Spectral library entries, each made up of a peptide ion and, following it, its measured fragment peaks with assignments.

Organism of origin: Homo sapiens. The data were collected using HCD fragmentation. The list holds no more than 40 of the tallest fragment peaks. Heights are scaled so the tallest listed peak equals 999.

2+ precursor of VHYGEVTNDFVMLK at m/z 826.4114
120.0812 / 117 = immonium F | 129.1022 / 130 = y1-H2O | 130.0860 / 49 = y1-NH3 | 136.0757 / 87 = immonium Y | 147.1126 / 119 = y1 | 164.1179 / 48 | 166.0606 / 339 | 175.1190 / 41 | 183.1488 / 36 | 209.1397 / 178 = a2
220.1075 / 322 | 237.1340 / 999 = b2 | 260.1953 / 105 = y2 | 273.1335 / 41 = internal HY-CO | 278.1144 / 36 | 301.1285 / 150 = internal HY | 329.1924 / 41 | 391.2344 / 123 = y3 | 400.1964 / 339 = b3 | 440.2128 / 44
551.3536 / 86 | 586.2639 / 103 = b5 | 637.3714 / 99 = y5 | 685.3342 / 43 = b6 | 711.8556 / 37 | 776.8746 / 176 = y13²⁺ | 777.3817 / 222 = y13²⁺ M+1 | 879.4196 / 126 | 967.4918 / 89 = y8 | 968.4780 / 37
1015.4564 / 83 = b9 | 1066.5564 / 94 = y9 | 1162.5173 / 95 = b10 | 1184.6135 / 42 | 1252.6262 / 260 = y11 | 1261.5750 / 92 = b11 | 1262.5878 / 94 = b11 M+1 | 1311.6158 / 105 | 1392.6293 / 40 = b12 | 1415.6836 / 566 = y12
Confidence: 0.99

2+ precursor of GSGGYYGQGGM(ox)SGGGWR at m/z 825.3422
129.0661 / 53 | 136.0758 / 825 = immonium Y | 175.1191 / 308 = y1 | 198.5241 / 402 | 221.0919 / 59 = internal GY | 259.1037 / 113 = b4 | 278.1137 / 65 = internal GGY | 292.1291 / 59 | 299.1389 / 55 | 349.1502 / 102 = internal YGQ
376.1611 / 136 | 377.1453 / 183 | 394.1720 / 275 = a5 | 404.1561 / 234 = b5-H2O | 422.1668 / 129 = b5 | 475.2412 / 95 = y4 | 512.2141 / 97 = internal YYGQ | 532.2628 / 200 = y5 | 539.2242 / 59 | 540.2095 / 102
557.2355 / 182 | 567.2193 / 96 = b6-H2O | 619.2960 / 214 = y6 | 728.3066 / 61 | 745.3348 / 191 | 759.3511 / 180 = y8-CH4SO | 797.3897 / 132 | 816.3756 / 496 = y9-CH4SO | 818.8557 / 59 | 823.3510 / 144 = y8
880.3723 / 619 = y9 | 927.4066 / 114 | 944.4334 / 215 = y10-CH4SO | 973.6158 / 95 | 1001.4545 / 999 = y11-CH4SO | 1008.4308 / 160 = y10 | 1048.4281 / 117 = y11-NH3 | 1065.4530 / 699 = y11 | 1164.5171 / 427 = y12-CH4SO | 1228.5142 / 286 = y12
Confidence: 0.99